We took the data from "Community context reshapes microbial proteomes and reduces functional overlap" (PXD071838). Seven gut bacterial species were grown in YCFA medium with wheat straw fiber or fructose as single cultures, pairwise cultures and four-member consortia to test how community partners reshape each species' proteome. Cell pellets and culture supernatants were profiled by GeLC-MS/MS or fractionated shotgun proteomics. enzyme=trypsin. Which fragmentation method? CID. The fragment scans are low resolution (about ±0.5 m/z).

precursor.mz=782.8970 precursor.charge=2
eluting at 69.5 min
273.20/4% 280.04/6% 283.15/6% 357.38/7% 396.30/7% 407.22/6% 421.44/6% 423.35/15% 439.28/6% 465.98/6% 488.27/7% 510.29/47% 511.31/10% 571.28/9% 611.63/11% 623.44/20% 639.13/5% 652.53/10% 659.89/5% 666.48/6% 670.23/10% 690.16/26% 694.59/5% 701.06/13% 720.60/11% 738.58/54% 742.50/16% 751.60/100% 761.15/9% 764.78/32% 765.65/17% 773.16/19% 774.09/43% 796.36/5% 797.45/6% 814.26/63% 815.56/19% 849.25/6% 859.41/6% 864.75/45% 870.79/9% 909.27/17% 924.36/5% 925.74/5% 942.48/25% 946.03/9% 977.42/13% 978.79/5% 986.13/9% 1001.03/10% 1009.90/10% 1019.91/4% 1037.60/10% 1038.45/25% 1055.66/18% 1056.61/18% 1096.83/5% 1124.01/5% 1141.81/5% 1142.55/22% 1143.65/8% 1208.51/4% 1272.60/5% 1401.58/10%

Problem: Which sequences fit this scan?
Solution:
#1 DASGQEIIGAISFEK, 99%

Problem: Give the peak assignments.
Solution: 751.60: y7 | 814.26: b8 | 510.29: y4 | 864.75: y8 | 774.09: parent-H2O++ | 690.16: y13++ | 942.48: b10 | 1038.45: b11-NH3 | 1142.55: b12 | 623.44: y5 | 1055.66: b11 | 423.35: y3 | 977.42: y9 | 1401.58: b14-NH3 | 1037.60: b11-H2O | 511.31: y4 M+1 | 571.28: b6-NH3 | 1143.65: b12 M+1 | 797.45: b8-NH3 | 796.36: b8-H2O | 694.59: y6 | 924.36: b10-H2O | 1272.60: b13-NH3

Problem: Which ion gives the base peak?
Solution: m/z 751.60: y7, the last 7 residues (GAISFEK), charge 1+.

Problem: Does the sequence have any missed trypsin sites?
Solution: No.